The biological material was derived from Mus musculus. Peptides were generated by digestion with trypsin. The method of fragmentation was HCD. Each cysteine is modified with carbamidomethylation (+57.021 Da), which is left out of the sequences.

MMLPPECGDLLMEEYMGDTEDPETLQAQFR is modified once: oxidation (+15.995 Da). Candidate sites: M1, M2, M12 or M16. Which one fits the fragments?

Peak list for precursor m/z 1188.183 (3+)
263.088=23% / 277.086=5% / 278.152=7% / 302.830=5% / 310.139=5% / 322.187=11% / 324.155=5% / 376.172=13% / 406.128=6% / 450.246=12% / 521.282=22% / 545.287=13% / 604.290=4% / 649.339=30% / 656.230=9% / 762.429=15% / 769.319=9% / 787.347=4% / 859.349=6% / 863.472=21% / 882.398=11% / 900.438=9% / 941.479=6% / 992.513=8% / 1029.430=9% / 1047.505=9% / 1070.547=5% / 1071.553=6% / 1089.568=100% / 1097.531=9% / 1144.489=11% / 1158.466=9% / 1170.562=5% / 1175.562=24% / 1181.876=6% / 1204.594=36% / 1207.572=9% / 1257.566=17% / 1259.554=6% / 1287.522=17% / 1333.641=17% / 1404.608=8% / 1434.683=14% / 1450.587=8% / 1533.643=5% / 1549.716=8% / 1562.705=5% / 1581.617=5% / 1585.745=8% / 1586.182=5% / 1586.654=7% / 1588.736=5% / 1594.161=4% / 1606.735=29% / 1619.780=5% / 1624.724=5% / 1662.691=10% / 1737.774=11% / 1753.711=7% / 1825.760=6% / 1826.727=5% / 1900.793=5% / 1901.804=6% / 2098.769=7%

The modified residue is M12: MMLPPECGDLLM(+15.99)EEYMGDTEDPETLQAQFR. The modification must be on M12, not on M16, to fit b12 at 1404.608, b14 at 1662.691 and y15 at 1737.774. The modification must be on M12, not on M2, to fit b2 at 263.088, b3 at 376.172 and b11 at 1257.566. b2 at 263.088, b3 at 376.172 and b11 at 1257.566 can be explained by M12 but not by M1.

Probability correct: 0.99
Interpreted peaks:
- 322.187: y2
- 450.246: y3
- 521.282: y4
- 649.339: y5
- 762.429: y6
- 863.472: y7
- 992.513: y8
- 1089.568: y9
- 545.287: y9++
- 1204.594: y10
- 1333.641: y11
- 1434.683: y12
- 1549.716: y13
- 1606.735: y14
- 1737.774: y15
- 263.088: b2
- 376.172: b3
- 859.349: b7
- 1144.489: b10
- 1257.566: b11
- 1404.608: b12
- 1533.643: b13
- 1662.691: b14
- 1825.760: b15
- 1071.553: y9-H2O
- 1588.736: y14-H2O
- 277.086: int. M(+15.99)E
- 324.155: int. PPE
- 406.128: int. M(+15.99)EE
- 656.230: int. PPECGD